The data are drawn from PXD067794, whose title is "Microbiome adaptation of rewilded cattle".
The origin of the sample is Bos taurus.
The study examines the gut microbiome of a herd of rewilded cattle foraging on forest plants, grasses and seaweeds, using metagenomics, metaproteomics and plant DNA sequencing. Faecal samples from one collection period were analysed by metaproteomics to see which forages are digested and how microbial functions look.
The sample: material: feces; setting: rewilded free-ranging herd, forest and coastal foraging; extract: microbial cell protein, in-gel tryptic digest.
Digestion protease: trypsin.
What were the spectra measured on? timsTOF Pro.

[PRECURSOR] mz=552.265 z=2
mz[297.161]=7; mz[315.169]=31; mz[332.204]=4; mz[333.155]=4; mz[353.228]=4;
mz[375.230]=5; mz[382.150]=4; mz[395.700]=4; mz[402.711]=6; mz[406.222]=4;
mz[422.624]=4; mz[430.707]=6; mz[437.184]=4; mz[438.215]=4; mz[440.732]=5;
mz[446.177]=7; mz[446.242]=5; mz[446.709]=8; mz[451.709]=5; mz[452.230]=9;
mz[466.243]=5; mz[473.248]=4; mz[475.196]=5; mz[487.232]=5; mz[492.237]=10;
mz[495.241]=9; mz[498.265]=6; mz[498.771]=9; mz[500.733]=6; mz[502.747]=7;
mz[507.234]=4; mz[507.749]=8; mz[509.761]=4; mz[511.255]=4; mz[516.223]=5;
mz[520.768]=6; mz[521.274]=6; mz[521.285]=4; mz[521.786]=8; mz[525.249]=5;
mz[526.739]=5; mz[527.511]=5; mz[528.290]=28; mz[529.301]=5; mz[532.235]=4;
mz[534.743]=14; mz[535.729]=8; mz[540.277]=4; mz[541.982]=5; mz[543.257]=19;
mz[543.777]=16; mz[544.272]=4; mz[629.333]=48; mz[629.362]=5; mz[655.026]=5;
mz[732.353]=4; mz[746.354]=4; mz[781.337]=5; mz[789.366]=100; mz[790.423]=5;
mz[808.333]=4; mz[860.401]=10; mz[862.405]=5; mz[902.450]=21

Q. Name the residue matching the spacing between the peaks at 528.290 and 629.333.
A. Gap 101.043: threonine (T), residue mass 101.048.

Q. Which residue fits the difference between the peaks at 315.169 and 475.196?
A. The gap comes to 160.027. The residue that fits is cysteine (C) with carbamidomethylation, residue mass 160.031.

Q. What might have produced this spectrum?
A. NSLC(+57.02)TGRAPQ
Confidence: almost certain

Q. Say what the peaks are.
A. 789.366 (b7), 629.333 (y6), 315.169 (b3), 528.290 (y5), 902.450 (y8), 543.257 (parent-18^2+), 860.401 (b8), 495.241 (y9^2+), 297.161 (b3-18), 430.707 (b8^2+), 475.196 (b4), 511.255 (y5-17)

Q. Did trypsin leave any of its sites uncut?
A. Yes, 1; the enzyme did not cut after R7.